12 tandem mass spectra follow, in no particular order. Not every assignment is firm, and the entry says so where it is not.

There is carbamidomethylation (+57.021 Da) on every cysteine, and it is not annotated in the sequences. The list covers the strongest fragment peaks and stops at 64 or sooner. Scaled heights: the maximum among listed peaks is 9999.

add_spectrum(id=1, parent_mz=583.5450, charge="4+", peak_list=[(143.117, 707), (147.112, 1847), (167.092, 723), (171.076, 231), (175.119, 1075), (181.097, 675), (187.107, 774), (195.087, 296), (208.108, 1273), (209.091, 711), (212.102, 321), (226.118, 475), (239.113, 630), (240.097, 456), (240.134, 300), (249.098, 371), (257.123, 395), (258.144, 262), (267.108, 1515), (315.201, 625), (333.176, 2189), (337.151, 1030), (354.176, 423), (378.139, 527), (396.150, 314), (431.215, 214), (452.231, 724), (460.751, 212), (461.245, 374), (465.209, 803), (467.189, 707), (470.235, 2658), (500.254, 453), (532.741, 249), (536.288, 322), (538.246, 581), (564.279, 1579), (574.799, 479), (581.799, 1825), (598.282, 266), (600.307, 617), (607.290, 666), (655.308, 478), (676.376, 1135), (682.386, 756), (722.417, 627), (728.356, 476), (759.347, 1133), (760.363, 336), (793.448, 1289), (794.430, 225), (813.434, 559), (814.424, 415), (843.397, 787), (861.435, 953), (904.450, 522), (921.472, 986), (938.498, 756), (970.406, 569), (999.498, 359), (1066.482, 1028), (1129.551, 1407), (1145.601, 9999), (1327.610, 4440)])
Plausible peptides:
1. HEEAPGHRPTTNPNASK(me)FAQK 35%
2. other 65%
Fragment matches:
y1	147.112
APG internal	226.118
a2	239.113
b2-H2O	249.098
y2-NH3	258.144
b2	267.108
b3-H2O	378.139
b3	396.150
b4	467.189
b11-H2O++	598.282
b11++	607.290
b12-H2O++	655.308
y6	722.417
y7	793.448
b12	1327.610

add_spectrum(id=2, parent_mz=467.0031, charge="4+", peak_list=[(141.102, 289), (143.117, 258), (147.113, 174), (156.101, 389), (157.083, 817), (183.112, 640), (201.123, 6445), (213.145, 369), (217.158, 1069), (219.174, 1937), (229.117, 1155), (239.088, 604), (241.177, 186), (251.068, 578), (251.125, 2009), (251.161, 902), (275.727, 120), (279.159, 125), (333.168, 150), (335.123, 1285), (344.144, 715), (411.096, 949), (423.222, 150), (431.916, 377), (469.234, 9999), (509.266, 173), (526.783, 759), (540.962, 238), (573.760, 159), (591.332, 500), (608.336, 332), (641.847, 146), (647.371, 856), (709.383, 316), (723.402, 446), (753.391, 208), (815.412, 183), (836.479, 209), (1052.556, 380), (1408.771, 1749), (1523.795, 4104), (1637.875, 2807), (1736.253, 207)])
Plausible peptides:
1. DLLDDLKSELTGK(me)FEK 50%
2. DLLDDLKSE(me)LTGKFEK 10%
3. other 40%
Fragment matches (top candidate):
y1	147.113
a2	201.123
b2	229.117
LDD internal	344.144
y3	423.222
y11+++	431.916
y9++	526.783
y11++	647.371
y6	723.402
y13-H2O++	753.391
y7	836.479
y9	1052.556
y12	1408.771
y13	1523.795

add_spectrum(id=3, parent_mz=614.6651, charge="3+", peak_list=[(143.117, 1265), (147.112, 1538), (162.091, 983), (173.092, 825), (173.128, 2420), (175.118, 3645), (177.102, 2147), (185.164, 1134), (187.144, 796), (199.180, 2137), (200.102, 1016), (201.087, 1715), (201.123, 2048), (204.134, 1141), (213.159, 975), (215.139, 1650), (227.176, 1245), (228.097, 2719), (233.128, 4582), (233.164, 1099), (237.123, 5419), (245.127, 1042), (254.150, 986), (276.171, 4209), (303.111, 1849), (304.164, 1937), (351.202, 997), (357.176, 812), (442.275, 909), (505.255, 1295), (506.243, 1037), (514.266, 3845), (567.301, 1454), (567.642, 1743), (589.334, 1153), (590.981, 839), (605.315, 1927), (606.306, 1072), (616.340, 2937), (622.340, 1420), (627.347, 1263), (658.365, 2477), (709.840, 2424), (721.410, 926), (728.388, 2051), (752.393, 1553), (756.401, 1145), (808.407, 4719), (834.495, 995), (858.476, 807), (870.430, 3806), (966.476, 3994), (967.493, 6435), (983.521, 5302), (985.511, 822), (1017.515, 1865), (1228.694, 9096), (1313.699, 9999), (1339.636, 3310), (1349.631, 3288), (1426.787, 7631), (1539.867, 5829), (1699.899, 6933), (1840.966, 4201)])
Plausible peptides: none found

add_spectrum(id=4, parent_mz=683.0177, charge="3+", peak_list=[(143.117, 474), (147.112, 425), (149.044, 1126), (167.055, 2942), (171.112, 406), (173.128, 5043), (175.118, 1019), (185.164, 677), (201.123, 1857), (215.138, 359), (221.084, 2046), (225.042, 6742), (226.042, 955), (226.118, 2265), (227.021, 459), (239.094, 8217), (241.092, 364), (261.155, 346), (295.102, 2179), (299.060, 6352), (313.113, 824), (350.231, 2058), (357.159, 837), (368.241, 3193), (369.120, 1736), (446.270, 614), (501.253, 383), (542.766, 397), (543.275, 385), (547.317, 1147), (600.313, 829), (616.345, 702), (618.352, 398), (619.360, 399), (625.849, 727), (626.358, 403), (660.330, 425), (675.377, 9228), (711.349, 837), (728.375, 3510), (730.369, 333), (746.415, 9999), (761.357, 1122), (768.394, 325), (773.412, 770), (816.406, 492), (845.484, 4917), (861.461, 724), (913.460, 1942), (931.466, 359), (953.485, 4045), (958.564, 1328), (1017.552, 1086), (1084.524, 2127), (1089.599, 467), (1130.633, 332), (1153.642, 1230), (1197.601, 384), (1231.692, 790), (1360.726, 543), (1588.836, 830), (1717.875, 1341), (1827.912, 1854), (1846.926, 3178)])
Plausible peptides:
1. SLEEDLETLKSLEK(ac)ENK 35%
2. other 65%
Fragment matches:
immonium K(ac)	143.117
y1	147.112
a2	173.128
b2	201.123
y2	261.155
y4-NH3	543.275
y10++	616.345
y8	1017.552
y9	1130.633
y10	1231.692
y11	1360.726
y13	1588.836
y14	1717.875
y15	1846.926

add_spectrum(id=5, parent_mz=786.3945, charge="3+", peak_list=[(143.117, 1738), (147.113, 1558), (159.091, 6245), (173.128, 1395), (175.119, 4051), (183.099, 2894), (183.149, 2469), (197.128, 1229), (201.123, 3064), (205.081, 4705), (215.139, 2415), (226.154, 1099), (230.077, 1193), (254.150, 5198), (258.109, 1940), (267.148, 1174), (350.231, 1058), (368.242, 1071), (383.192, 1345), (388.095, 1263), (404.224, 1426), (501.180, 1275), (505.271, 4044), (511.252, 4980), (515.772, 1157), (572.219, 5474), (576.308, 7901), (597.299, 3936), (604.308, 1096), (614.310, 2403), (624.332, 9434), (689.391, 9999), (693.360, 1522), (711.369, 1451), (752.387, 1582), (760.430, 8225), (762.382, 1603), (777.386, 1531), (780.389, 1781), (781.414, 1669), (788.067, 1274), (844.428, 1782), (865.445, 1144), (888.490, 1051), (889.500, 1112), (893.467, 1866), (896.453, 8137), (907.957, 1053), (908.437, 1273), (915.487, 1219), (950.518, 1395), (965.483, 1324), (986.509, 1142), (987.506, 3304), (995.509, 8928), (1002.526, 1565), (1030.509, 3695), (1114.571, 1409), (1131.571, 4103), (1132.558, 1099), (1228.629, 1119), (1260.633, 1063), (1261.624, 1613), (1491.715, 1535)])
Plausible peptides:
1. (+26)-VQEQLSSLWEENQALATQTR 90%
Fragment matches:
immonium W	159.091
LS-CO internal	173.128
y1	175.119
LS internal	201.123
a2	226.154
b2	254.150
QE internal	258.109
b3	383.192
y3	404.224
y4	505.271
b4	511.252
y5	576.308
b5	624.332
y6	689.391
b6-H2O	693.360
b6	711.369
y7	760.430
y13++	780.389
y8	888.490
y8 isotope	889.500
b8-H2O	893.467
y9	1002.526
y10	1131.571

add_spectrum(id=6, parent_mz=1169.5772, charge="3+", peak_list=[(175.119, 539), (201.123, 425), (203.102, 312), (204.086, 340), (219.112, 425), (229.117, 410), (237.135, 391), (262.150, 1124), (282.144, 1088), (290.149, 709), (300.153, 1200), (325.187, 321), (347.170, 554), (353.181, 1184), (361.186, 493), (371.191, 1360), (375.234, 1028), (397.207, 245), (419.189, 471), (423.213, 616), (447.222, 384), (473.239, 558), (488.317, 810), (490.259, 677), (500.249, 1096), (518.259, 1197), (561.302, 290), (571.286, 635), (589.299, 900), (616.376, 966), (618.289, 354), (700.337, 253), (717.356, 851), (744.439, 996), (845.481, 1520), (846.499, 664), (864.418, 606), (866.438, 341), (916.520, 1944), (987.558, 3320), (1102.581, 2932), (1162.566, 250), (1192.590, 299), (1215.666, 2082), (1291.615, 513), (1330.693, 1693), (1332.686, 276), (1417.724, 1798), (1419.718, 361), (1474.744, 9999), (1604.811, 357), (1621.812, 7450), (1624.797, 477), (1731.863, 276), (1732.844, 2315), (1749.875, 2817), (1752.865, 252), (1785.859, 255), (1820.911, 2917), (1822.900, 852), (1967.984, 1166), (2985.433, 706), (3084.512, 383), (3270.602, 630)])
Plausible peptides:
1. VHWVYQLGEAGPAVLSIDEDIGEQFAAVSLDR plus a sodium ion in place of a proton (+21.982 Da), site not determined 40%
2. other 60%
Fragment matches:
y1	175.119
b3-H2O++	203.102
b2	237.135
y2	290.149
b3	423.213
y4-NH3	473.239
y4	490.259
y22++	1162.566
y11	1192.590
y28	2985.433
y29	3084.512
y30	3270.602

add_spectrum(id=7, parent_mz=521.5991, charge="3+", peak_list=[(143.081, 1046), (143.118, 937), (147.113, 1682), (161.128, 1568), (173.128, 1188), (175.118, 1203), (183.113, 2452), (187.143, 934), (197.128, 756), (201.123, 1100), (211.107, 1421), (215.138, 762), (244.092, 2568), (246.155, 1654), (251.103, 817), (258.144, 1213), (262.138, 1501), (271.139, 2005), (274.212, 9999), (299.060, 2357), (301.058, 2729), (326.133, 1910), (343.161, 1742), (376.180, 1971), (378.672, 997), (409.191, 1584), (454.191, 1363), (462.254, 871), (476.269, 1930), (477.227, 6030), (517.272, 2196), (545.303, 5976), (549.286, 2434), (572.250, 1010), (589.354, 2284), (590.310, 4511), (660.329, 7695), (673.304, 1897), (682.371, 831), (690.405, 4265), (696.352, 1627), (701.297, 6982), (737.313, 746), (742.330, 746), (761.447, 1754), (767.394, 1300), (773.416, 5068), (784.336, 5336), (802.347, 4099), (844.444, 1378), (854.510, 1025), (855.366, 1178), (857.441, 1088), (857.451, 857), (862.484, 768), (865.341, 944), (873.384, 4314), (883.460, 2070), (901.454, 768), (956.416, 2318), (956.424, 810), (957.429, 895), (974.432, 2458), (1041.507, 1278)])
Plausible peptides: unidentified

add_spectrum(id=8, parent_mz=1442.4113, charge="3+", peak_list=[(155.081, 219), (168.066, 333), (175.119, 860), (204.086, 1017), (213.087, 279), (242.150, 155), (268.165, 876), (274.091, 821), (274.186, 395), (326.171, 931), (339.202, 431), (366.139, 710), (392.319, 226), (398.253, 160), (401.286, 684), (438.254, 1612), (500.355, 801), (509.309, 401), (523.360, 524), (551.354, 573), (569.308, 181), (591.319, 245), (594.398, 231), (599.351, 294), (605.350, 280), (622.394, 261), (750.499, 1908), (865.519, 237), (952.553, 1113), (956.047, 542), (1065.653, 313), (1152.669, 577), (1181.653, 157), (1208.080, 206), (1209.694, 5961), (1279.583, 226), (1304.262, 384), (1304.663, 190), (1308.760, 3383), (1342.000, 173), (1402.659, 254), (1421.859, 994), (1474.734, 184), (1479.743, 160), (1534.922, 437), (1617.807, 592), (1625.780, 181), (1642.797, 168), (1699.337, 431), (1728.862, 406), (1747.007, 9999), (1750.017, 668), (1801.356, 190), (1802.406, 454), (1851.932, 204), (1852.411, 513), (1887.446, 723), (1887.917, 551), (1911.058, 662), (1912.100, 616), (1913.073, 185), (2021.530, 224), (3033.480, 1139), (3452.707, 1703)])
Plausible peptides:
1. LGLPGLATFGYSLSGQMDVDENFYPDLLVGSLSDHIVLLR via the M+3 peak 90%
Fragment matches:
PG internal	155.081
y1	175.119
PD internal	213.087
GLA internal	242.150
GLP internal	268.165
PDL internal	326.171
PGLA internal	339.202
y3	401.286
y4	500.355
a6	523.360
b6	551.354
a7	594.398
y11++	605.350
b7	622.394
y6	750.499
y7	865.519
y8	952.553
y10	1152.669
y11	1209.694
y12	1308.760
y13	1421.859
y14	1534.922
y16	1747.007
y31	3452.707

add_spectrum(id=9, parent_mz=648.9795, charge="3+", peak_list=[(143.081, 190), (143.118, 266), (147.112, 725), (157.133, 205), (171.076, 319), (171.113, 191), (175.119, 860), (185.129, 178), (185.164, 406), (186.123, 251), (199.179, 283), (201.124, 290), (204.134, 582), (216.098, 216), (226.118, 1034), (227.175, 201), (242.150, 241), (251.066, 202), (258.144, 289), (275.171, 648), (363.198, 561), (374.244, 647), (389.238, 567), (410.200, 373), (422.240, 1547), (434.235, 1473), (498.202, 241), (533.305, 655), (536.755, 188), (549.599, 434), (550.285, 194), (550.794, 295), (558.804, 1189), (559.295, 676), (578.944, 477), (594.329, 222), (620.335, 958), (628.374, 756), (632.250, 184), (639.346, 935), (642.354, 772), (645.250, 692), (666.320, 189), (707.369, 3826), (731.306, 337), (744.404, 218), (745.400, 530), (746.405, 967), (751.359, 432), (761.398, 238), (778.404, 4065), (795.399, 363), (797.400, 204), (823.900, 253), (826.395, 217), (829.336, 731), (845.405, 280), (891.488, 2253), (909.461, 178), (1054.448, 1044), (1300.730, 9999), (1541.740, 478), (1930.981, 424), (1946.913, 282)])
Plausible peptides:
1. AN(deam)NSQEPSPQLASSVASTR 55%
2. ANN(deam)SQEPSPQLASSVASTR 35%
3. ANNSQ(deam)EPSPQLASSVASTR 5%
Fragment matches (top candidate):
y1	175.119
SVA internal	258.144
y3	363.198
PSPQ internal	410.200
y4	434.235
y5	533.305
y11-NH3++	550.285
y11++	558.804
PSPQLA internal	594.329
y6	620.335
b6	645.250
y7	707.369
y8	778.404
b8	829.336
y9	891.488
b10	1054.448

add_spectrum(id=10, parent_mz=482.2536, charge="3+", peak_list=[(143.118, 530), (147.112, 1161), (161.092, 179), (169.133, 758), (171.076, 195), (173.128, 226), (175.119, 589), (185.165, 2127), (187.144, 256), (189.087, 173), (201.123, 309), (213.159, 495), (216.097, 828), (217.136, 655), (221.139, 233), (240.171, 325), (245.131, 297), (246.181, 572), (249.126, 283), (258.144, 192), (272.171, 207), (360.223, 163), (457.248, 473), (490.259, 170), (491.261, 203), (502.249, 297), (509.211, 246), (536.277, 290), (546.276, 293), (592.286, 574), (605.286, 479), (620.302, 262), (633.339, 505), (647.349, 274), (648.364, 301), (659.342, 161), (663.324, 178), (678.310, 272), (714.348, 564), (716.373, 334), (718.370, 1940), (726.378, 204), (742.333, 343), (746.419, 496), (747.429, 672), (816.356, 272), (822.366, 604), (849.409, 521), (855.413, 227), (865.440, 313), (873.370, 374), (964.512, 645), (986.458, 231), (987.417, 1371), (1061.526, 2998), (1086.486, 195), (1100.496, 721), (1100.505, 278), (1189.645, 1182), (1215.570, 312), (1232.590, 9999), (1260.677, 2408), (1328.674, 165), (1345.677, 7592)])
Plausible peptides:
1. VLGNPK(me)SDEMNVK 85%
2. other 15%
Fragment matches:
y1	147.112
a2	185.165
b2	213.159
PK(me) internal	240.171
y2	246.181
y3	360.223
y4	491.261
y5	620.302
y7	822.366
y9	1061.526
y11-NH3	1215.570
y11	1232.590
y12	1345.677

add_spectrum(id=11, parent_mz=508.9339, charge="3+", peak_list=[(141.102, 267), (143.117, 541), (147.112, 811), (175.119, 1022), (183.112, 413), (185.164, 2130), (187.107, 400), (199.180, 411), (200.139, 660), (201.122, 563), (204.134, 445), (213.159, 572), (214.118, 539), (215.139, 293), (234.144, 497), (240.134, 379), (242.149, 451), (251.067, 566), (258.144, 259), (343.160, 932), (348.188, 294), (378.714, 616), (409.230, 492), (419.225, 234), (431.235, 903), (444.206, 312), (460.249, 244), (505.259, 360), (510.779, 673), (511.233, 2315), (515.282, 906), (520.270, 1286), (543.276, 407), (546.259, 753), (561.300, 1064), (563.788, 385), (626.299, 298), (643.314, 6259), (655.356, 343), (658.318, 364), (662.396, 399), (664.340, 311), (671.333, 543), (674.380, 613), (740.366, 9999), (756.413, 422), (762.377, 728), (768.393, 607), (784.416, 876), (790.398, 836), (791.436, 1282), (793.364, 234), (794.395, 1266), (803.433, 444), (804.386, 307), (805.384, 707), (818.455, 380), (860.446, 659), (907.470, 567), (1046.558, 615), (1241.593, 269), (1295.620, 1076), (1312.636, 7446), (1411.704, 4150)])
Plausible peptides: no reliable match

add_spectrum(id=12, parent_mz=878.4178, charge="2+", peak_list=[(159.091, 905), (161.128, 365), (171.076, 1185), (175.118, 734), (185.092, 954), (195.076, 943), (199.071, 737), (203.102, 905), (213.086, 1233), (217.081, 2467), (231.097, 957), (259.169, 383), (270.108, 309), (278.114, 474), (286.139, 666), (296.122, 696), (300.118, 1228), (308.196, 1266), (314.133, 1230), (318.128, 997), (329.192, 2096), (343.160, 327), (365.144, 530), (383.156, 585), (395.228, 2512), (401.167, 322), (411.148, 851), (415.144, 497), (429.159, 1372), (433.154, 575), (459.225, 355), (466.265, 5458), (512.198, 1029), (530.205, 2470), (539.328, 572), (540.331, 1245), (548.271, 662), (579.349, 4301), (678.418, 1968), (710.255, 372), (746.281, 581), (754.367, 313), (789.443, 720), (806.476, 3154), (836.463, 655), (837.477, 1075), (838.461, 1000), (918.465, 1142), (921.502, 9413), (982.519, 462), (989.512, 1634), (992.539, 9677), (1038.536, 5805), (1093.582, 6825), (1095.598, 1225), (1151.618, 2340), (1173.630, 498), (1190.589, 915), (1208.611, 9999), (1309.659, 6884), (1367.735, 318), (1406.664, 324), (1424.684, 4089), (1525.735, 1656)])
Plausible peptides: unidentified

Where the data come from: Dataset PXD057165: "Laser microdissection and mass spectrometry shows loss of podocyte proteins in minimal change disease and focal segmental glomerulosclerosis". The sample derives from Homo sapiens. Protein digestion was performed with trypsin. Instrument = Q Exactive.